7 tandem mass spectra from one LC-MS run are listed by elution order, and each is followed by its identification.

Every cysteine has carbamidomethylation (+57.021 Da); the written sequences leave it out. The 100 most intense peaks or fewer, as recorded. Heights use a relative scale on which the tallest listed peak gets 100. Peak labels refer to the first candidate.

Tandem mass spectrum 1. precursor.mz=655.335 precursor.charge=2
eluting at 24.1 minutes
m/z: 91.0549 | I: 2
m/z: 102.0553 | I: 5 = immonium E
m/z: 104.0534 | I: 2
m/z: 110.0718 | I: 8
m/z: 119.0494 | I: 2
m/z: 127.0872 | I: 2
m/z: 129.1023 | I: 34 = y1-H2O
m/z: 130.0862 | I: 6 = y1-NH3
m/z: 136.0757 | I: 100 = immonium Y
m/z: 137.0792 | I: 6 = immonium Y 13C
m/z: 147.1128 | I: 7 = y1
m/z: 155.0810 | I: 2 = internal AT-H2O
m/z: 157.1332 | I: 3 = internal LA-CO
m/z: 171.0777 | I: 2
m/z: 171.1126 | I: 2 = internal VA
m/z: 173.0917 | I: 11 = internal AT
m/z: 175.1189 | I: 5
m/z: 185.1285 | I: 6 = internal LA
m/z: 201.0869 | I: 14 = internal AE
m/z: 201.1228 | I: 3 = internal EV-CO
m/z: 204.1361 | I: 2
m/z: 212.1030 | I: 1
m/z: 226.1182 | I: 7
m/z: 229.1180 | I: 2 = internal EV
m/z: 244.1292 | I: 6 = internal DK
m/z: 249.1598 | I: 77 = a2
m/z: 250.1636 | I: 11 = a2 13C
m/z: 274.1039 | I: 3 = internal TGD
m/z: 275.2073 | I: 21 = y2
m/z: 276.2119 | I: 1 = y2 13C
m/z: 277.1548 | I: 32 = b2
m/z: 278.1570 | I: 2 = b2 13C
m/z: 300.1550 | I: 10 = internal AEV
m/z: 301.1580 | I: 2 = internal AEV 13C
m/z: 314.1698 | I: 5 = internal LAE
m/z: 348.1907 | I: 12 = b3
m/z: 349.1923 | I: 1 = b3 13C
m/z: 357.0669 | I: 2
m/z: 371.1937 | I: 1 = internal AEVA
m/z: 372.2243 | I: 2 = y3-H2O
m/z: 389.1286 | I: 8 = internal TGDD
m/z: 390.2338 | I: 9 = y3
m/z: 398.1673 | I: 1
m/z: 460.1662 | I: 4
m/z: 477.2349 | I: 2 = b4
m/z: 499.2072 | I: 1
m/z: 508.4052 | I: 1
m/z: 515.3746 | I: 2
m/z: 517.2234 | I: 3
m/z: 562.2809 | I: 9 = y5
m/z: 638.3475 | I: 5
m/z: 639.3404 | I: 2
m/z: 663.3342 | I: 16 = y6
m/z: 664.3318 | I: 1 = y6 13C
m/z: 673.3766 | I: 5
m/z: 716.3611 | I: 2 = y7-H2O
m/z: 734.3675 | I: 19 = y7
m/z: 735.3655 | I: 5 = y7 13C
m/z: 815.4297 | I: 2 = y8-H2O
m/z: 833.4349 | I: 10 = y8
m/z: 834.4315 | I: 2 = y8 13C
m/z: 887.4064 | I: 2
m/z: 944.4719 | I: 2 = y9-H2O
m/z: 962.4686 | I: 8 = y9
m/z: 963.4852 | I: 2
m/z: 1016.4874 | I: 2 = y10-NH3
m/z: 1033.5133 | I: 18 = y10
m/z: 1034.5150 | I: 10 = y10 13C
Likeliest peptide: YLAEVATGDDKK (high)

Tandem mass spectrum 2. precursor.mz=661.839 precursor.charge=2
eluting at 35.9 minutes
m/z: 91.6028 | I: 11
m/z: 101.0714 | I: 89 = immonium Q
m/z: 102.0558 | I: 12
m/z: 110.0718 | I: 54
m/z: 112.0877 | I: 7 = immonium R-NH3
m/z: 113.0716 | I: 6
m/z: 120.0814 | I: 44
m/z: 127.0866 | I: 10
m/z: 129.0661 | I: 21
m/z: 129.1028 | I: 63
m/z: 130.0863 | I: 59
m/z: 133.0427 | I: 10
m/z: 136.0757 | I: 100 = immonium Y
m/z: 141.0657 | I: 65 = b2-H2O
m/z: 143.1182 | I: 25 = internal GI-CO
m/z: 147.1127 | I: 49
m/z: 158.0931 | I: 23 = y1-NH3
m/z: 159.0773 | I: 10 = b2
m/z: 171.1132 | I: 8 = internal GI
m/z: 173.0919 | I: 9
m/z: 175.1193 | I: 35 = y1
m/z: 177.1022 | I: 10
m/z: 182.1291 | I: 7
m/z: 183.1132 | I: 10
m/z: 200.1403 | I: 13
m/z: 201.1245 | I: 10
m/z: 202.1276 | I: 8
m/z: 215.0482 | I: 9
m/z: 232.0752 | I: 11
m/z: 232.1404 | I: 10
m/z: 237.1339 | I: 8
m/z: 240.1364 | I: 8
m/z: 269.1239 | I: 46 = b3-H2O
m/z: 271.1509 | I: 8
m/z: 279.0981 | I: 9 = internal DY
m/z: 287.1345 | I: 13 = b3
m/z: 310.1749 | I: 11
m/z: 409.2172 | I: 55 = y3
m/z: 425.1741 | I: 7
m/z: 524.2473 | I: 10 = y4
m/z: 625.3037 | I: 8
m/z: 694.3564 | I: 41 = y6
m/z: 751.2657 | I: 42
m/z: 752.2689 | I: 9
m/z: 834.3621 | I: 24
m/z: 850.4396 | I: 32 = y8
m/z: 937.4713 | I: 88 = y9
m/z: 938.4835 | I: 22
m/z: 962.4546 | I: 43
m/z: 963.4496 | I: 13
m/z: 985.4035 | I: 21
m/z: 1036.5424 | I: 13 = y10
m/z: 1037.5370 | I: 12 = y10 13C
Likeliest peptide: GTQVSGVGIDYAR (high)

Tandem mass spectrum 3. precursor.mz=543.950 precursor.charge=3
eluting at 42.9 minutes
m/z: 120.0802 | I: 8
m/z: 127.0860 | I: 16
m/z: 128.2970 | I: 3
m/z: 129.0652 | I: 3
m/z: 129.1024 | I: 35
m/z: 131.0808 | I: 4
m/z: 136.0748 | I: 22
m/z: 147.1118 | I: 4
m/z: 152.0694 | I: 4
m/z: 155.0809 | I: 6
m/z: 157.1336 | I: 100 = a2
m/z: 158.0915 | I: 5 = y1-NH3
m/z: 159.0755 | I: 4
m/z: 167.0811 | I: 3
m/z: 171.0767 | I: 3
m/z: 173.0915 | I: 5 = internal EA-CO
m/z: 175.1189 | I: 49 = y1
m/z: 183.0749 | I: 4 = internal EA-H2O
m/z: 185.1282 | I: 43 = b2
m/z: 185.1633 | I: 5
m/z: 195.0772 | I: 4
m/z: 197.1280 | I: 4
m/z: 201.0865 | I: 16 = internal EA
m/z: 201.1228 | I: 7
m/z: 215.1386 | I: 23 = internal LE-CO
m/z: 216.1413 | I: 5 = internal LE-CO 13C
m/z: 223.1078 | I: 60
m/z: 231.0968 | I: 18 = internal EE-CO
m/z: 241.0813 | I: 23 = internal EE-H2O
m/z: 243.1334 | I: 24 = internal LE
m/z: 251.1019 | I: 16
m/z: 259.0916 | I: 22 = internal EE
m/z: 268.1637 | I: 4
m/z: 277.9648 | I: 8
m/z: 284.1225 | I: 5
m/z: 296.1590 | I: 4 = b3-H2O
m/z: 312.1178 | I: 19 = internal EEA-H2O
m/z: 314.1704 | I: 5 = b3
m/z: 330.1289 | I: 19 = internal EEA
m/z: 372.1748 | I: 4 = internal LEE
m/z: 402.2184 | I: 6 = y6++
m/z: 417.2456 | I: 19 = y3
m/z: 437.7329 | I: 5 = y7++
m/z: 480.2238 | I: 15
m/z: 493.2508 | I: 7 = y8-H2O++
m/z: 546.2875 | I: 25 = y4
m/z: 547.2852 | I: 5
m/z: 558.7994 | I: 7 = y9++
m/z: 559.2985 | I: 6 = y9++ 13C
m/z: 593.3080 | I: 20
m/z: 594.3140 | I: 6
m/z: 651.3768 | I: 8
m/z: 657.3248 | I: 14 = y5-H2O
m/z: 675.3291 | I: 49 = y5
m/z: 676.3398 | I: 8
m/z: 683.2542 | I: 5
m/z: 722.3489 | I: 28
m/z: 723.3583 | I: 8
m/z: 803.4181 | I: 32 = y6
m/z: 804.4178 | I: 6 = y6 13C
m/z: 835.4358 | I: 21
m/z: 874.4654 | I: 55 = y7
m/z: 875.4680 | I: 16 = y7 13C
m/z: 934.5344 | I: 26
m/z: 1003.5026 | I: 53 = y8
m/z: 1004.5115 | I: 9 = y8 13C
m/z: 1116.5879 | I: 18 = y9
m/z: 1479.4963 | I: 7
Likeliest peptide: ALEEALEAKEELER (high)

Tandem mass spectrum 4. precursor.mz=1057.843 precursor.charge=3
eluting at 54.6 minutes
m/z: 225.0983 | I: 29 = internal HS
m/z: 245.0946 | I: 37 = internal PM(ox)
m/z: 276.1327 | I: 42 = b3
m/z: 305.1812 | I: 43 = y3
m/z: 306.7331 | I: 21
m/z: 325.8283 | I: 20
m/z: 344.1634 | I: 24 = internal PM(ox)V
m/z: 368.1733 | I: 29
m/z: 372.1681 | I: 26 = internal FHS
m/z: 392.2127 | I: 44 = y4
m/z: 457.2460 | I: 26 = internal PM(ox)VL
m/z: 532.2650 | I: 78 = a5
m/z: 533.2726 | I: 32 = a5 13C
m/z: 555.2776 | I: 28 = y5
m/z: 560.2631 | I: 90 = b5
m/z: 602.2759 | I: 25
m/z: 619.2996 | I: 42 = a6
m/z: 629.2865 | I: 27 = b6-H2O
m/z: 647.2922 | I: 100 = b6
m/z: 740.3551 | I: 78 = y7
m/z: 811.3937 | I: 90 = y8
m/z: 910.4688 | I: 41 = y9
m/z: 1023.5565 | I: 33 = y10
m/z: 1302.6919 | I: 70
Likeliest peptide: FGAFHSPALEDADFDGKPM(ox)VLVAGQYSTGK (fairly high)

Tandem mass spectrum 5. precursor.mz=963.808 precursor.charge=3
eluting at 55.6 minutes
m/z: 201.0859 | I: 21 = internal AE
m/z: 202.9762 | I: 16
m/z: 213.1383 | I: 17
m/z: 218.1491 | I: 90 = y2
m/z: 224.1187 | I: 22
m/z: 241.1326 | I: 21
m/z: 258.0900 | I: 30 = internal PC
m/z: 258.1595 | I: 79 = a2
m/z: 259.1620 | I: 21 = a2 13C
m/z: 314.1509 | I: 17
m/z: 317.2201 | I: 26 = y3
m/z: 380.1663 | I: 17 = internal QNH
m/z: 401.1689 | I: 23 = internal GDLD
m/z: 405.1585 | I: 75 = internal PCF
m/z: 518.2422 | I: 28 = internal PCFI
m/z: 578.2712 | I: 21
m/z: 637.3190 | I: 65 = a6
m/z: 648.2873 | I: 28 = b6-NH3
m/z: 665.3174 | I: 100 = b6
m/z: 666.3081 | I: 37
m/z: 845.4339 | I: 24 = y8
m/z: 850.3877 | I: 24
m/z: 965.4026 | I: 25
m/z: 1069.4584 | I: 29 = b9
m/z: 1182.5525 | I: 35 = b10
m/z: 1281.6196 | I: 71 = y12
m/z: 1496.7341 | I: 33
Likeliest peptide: WVGGQHPCFIIAEIGQNHQGDLDVAK (fairly high)

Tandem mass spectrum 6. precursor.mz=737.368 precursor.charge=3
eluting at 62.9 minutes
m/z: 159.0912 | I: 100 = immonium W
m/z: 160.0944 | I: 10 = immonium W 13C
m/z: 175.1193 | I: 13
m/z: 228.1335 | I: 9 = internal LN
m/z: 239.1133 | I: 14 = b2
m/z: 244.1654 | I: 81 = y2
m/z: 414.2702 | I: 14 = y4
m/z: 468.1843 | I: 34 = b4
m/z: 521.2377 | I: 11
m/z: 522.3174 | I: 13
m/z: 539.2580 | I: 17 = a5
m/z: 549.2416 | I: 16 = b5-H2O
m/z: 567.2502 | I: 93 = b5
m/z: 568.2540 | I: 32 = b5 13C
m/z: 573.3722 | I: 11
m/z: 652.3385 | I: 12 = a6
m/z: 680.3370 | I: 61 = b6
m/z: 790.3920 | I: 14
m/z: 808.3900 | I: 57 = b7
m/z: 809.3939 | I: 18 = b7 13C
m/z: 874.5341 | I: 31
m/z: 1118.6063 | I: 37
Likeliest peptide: HTDNVIQWLNAM(ox)DEIGLPK (fairly high)

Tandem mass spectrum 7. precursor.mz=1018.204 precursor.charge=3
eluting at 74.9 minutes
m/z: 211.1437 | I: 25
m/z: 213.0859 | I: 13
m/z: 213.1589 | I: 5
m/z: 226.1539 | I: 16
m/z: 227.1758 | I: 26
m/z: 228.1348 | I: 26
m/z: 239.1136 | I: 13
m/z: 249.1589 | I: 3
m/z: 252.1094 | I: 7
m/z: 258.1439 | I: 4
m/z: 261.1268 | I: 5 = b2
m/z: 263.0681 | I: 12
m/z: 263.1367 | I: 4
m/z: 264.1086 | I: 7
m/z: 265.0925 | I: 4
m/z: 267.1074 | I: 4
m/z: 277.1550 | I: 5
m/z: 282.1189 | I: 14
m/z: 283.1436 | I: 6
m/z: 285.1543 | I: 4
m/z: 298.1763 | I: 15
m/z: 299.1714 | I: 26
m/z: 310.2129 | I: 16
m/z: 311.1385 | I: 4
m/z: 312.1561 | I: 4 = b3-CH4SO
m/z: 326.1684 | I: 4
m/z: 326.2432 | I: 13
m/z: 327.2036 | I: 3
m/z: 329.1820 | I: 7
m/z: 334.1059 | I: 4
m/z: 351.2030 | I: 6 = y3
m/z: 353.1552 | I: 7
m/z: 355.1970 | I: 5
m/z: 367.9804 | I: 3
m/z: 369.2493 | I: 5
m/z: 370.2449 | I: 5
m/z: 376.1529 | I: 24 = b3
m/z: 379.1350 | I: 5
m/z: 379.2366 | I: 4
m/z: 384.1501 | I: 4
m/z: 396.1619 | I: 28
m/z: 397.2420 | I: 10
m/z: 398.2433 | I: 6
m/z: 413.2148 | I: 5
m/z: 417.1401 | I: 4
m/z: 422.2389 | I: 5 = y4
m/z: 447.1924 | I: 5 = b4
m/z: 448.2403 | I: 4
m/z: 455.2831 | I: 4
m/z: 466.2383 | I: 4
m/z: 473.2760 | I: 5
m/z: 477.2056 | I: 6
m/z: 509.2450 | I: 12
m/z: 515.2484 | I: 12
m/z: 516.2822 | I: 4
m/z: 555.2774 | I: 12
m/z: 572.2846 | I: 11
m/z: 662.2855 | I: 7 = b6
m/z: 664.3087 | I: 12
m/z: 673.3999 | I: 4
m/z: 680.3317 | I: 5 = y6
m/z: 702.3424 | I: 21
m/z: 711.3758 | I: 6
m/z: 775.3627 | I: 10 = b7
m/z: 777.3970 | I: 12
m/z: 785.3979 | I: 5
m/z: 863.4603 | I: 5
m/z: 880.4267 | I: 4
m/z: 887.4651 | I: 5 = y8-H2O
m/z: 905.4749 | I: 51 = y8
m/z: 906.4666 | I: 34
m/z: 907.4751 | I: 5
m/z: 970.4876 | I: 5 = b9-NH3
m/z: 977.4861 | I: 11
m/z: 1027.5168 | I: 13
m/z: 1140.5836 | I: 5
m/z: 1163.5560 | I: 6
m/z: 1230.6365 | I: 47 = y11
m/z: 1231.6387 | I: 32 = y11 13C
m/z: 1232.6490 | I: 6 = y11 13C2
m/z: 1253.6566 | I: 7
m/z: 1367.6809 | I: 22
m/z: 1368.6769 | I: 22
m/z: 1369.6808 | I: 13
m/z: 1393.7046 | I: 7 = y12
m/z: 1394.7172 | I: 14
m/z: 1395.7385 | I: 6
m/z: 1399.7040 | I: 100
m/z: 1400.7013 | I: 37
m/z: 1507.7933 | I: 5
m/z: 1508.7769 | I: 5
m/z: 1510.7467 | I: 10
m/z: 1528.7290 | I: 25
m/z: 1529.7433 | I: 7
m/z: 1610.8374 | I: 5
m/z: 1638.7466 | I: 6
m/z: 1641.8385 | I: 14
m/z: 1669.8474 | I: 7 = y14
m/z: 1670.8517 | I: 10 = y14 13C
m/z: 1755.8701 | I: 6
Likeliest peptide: IM(ox)DATNILVSPLVYLYPDIPKEEAFGK (fairly high)

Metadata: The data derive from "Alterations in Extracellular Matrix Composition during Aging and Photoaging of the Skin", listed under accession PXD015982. This one is from Homo sapiens. Cryo-milled skin was extracted step-wise into a cellular fraction (NaCl/CHAPS), a soluble ECM fraction (chaotrope) and an insoluble ECM fraction (CNBr digest). Each fraction was digested by FASP with trypsin and analysed by nanoLC C18 120-min gradient on an LTQ Orbitrap Velos with top-20 CID. Experimental condition: material: skin, hip; extract: cellular fraction (NaCl/CHAPS). Enzyme: trypsin. MS used: LTQ Orbitrap Velos.